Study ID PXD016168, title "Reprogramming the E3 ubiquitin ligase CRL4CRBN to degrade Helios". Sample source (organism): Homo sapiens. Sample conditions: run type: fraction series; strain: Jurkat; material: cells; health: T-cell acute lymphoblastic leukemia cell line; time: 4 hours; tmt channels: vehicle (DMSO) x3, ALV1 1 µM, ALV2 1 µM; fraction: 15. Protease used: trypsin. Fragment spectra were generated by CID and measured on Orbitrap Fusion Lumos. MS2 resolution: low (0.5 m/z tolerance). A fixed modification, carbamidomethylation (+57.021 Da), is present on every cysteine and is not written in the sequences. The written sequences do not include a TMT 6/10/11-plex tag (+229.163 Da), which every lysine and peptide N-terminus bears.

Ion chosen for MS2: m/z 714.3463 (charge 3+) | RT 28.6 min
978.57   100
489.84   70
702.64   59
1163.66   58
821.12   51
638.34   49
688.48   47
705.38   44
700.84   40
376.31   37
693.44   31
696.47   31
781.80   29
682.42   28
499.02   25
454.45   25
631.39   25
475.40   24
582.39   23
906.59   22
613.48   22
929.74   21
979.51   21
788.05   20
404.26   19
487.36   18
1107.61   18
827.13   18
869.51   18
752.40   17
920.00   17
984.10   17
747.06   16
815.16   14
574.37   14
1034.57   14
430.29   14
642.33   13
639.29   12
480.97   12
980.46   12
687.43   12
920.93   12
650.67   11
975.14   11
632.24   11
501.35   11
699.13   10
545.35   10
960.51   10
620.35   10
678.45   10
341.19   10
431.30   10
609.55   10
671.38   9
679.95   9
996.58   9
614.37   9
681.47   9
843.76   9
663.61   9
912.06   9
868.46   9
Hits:
- SVASGGW[Dioxidation]QEPENPHTQR, 90%
Formula: C87[13C]4H138N27[15N]O32
Monoisotopic mass: 2140.0136 Da
Error: +1.6 ppm
Protein's organism: Homo sapiens
Precursor neutral mass: 2140.017 Da
Peaks accounted for:
y3 404.26
b3 487.36
y8^2+ 489.84
b4 574.37
b9^2+ 582.39
b5 631.39
b5 isotope 632.24
y5 638.34
y5 isotope 639.29
b6 688.48
y6 or b12^2+ 752.40
b14^2+ 869.51
b7 906.59
b15^2+ 920.00
b16-H2O^2+ 975.14
y8 978.57
y8 isotope 979.51
b16^2+ 984.10
b8 1034.57
y9 1107.61
b9 1163.66